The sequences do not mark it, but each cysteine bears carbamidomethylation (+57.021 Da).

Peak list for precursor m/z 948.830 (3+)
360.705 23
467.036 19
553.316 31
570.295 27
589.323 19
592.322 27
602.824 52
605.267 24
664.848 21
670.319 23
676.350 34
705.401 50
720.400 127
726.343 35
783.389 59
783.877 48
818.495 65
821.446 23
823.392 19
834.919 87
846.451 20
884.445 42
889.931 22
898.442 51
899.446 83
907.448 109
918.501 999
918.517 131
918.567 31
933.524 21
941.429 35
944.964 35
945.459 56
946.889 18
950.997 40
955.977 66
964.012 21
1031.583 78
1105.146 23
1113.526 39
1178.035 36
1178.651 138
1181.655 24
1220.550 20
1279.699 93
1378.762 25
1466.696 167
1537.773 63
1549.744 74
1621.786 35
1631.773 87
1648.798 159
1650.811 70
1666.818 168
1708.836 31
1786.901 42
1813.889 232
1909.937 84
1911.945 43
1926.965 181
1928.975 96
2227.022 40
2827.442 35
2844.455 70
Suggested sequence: NAHGVLLLNSNAM[Oxidation]DVTFLPTPALTYR
Est. probability: 90%
Calculated mass: 2843.4640 Da | Share of listed intensity explained: 63% | Bonds covered: 12 of 25 | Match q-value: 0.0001 | Precursor neutral mass: 2843.468 Da | Residues whose order the peaks leave open: N1-L6, N9-A12, P21-R26
Ion assignments:
* 720.400 = y6
* 360.705 = y6++
* 821.446 = y7
* 918.501 = y8
* 1031.583 = y9
* 1178.651 = y10
* 1279.699 = y11
* 1378.762 = y12
* 592.322 = b6
* 705.401 = b7
* 818.495 = b8
* 602.824 = b12++
* 676.350 = b13++
* 1466.696 = b14
* 783.389 = b15++
* 1666.818 = b16
* 1813.889 = b17
* 907.448 = b17++
* 1926.965 = b18
* 1648.798 = b16-H2O
* 898.442 = b17-H2O++
* 1909.937 = b18-NH3
* 2844.455 = precursor

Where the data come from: Digestion enzyme: trypsin. Spectra from timsTOF Pro.